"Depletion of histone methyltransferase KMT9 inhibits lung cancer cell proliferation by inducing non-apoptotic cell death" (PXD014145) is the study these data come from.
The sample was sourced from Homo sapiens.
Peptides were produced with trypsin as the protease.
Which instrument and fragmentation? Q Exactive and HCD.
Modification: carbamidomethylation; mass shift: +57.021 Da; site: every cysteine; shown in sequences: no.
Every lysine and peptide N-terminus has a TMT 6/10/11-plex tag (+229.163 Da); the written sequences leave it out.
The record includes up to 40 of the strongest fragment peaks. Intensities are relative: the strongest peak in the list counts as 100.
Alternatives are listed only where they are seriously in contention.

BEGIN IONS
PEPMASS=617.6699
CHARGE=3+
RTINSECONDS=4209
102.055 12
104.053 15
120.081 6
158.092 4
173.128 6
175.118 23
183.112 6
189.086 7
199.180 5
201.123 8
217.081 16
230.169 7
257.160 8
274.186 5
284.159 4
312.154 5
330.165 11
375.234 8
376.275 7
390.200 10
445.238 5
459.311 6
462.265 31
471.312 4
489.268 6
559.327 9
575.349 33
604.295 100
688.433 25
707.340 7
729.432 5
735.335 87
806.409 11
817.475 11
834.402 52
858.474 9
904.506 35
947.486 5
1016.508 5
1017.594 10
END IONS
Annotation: Imm-E 102.055, Imm-M 104.053, y1-NH3 158.092, internal IS-CO 173.128, y1 175.118, internal IS-H2O 183.112, internal ST 189.086, internal IS 201.123, internal SE 217.081, cleaved tag 230.169, y2-NH3 257.160, y2 274.186, internal ISE-H2O 312.154, internal ISE 330.165, y3 375.234, b1 390.200, y4-NH3 445.238, y4 462.265, b2 489.268, y5 575.349, b3 604.295, y6 688.433, a4 707.340, b4 735.335, a5 806.409, y7 817.475, b5 834.402, y8 904.506, b6 947.486, b7-H2O 1016.508, y9 1017.594
Proposed peptide: CVDMVISELISTVR (prob. 0.99)
Chemical formula: C76[13C]4H140N19[15N]O25S2 | Monoisotopic mass: 1849.9844 Da | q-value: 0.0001 | Species: Homo sapiens | Precursor neutral mass: 1849.988 Da | Order taken from the database: none